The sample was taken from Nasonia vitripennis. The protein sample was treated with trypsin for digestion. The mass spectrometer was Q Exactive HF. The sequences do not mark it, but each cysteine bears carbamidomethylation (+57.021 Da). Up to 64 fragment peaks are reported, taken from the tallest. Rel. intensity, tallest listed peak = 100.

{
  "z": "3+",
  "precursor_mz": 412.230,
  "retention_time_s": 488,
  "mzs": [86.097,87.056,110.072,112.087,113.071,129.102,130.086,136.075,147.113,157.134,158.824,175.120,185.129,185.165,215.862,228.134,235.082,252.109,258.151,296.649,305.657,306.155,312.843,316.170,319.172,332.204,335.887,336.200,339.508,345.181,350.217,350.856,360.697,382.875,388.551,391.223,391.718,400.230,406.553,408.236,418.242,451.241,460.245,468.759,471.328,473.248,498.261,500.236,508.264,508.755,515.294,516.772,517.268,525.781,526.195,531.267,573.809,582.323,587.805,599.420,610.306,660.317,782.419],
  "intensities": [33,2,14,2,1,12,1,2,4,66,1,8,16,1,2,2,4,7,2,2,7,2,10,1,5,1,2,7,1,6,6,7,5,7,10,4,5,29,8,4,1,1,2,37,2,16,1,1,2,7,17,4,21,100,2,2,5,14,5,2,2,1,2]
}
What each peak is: 86.097: Imm-L/I, 87.056: Imm-N, 110.072: Imm-H, 112.087: Imm-R-NH3, 157.134: a2, 175.120: y1, 185.129: b2, 228.134: internal-LN, 252.109: internal-NH, 258.151: y5^2+, 312.843: y8^3+, 319.172: y3, 336.200: y6^2+, 350.856: y9^3+, 360.697: b6^2+, 388.551: y10^3+, 391.223: y7-H2O^2+, 391.718: y7-NH3^2+, 400.230: y7^2+, 406.553: precursor-NH3^3+, 418.242: y4, 460.245: y8-NH3^2+, 468.759: y8^2+, 515.294: y5, 516.772: y9-H2O^2+, 517.268: y9-NH3^2+, 525.781: y9^2+, 573.809: y10-NH3^2+, 582.323: y10^2+
Rank 1: ALNHQRPVGSR 0.99
PTMs: none
Elemental formula: C51H87N21O15
Calculated monoisotopic mass: 1233.6691 Da
Share of listed intensity explained: 79%
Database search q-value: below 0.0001